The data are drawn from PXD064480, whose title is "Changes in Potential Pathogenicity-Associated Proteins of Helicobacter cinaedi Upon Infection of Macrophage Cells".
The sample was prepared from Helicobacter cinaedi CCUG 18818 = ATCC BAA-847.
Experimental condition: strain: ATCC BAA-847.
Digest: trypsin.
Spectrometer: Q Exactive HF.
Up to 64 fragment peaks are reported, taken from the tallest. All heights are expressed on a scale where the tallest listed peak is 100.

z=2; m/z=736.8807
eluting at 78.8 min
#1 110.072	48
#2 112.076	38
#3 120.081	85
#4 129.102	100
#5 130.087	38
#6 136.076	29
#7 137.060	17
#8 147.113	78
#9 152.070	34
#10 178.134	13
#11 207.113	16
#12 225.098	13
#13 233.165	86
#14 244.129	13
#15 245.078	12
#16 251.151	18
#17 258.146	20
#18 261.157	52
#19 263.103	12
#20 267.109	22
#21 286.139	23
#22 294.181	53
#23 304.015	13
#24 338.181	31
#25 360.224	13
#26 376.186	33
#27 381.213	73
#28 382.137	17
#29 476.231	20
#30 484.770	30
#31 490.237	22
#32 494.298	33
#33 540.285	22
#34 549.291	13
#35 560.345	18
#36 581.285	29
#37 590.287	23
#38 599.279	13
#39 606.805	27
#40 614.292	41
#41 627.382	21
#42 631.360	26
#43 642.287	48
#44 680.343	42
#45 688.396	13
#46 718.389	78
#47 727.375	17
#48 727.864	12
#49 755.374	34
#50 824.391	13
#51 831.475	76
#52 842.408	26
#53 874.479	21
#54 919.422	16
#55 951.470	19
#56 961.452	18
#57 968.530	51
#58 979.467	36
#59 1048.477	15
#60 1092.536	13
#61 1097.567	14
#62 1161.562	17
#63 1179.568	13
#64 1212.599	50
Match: LFDEHLSHLSFK
P(correct): 99%
Other possibilities: none in contention
PTMs: none
Elemental formula: C69H101N17O19
Mass error: +0.6 ppm
Matched intensity: 81%
Source protein: Oligoendopeptidase (pepF, A0AAI8QGY9)
Residues: 160-171
Neutral mass: 1471.747 Da
Order taken from the database: none
Peak annotations: {"129.102": "y1-H2O", "233.165": "a2", "120.081": "immonium F", "147.113": "y1", "718.389": "y6", "831.475": "y7", "381.213": "y3", "294.181": "y2", "261.157": "b2", "968.530": "y8", "1212.599": "y10", "642.287": "b5", "110.072": "immonium H", "680.343": "y11++", "614.292": "a5", "130.087": "y1-NH3", "979.467": "b8", "755.374": "b6", "376.186": "b3", "494.298": "y4", "338.181": "int HLS", "484.770": "y8++", "581.285": "b10-H2O++", "606.805": "y10++", "842.408": "b7", "631.360": "y5", "590.287": "b10++", "540.285": "y9-H2O++", "490.237": "b8++", "267.109": "int EH", "951.470": "a8", "961.452": "b8-H2O", "251.151": "int HL", "1161.562": "b10-H2O", "727.375": "a6", "382.137": "int DEH", "1097.567": "y9", "1092.536": "b9", "549.291": "y9++", "824.391": "b7-H2O", "225.098": "int SH", "1179.568": "b10", "727.864": "precursor-H2O++", "263.103": "int FD", "245.078": "int DE"}